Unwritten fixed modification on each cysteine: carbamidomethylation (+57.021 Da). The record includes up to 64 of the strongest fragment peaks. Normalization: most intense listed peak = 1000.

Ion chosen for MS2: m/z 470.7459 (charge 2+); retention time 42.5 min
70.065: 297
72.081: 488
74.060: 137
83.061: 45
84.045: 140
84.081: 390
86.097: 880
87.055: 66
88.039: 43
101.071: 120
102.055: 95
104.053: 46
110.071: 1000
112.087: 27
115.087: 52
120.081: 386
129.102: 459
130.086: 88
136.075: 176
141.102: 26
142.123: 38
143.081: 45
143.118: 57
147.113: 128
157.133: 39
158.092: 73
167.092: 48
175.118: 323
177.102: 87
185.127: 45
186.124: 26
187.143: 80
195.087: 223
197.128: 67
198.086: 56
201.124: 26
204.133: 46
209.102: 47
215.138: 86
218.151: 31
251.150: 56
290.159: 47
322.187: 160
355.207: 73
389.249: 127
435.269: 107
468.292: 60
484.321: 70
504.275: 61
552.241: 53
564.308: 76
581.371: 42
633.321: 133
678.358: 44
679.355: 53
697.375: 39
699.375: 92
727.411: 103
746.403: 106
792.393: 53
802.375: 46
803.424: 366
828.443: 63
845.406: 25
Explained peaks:
- 175.118: y1 +R
- 389.249: y3 +IT
- 504.275: y4 +D
- 633.321: y5 +E
- 746.403: y6 +I
- 803.424: y7 +G
- 195.087: b2 +HG
- 552.241: b5 +IED
- 158.092: y1-NH3
- 290.159: b3-H2O
- 167.092: a2
- 187.143: int(IT-CO)
- 197.128: int(IT-H2O)
- 215.138: int(IT)
- 74.060: immonium T
- 84.045: immonium E-H2O
- 86.097: immonium L/I
- 88.039: immonium D
- 102.055: immonium E
- 110.071: immonium H
- 112.087: immonium R-NH3
Likeliest peptide: HGIEDITR [99%]
PTMs: none | Precursor mass error: -0.2 ppm | Intensity explained: 48% | Backbone bonds with an ion: 6 of 7 | Source protein: Voltage-gated hydrogen channel 1 (MEDL_43670, A0A8S3TPU6) | Protein's organism: Mytilus edulis

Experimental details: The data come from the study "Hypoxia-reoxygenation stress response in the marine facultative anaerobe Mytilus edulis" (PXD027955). Taxonomy: Mytilus edulis. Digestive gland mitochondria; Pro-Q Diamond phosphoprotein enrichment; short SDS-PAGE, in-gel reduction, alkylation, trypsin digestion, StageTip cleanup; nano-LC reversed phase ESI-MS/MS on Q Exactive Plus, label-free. Conditions of this sample: material: digestive gland mitochondria; extract: phosphoprotein enrichment; treatment: normoxic control. The peptides result from digestion with trypsin.